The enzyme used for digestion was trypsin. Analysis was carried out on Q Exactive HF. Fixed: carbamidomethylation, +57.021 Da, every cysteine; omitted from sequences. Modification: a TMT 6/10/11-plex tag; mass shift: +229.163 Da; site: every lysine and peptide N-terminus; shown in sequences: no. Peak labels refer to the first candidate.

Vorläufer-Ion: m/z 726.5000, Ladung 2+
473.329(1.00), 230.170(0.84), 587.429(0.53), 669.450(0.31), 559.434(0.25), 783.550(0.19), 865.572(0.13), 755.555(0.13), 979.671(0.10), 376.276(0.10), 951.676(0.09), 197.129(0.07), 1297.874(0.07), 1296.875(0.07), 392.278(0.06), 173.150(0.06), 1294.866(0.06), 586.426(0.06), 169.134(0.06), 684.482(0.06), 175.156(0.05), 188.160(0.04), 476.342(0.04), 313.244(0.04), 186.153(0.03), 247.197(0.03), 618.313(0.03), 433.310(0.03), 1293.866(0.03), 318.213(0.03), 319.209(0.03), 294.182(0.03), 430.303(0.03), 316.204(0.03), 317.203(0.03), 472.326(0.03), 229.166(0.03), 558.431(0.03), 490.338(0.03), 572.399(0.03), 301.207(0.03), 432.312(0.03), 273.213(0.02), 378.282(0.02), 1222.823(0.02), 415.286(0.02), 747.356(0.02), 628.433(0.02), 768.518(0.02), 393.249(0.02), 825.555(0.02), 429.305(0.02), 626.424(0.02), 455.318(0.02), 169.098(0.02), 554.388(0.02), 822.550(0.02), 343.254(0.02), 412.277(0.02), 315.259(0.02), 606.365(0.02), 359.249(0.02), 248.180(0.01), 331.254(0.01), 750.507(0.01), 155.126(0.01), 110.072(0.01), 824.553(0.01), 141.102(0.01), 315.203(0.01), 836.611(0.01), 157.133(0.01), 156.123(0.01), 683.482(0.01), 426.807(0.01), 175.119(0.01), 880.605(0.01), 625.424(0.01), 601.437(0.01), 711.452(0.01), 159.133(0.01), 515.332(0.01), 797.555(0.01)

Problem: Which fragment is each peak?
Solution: y1 376.28; y2 473.33; y3 572.40; y4 669.45; y5 768.52; y6 865.57; b1 587.43; b2 684.48; b3 783.55; b4 880.61; b5 979.67; b5^2+ 490.34; y1-NH3 359.25; y2-H2O 455.32; y3-H2O 554.39; a1 559.43; a3 755.56; a5 951.68; internal PV-CO 169.13; internal PV 197.13; internal PVP 294.18; internal PVPV 393.25; tag ion 230.17

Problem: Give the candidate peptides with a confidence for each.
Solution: KPVPVPK (99%)

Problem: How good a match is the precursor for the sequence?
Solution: Theoretical m/z 726.4995; mass error +0.7 ppm.

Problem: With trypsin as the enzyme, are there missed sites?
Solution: None.

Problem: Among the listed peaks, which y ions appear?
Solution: y1, y2, y3, y4, y5 and y6.

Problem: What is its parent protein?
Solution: Titin (Ttn, A2ASS6), residues 10867 to 10873.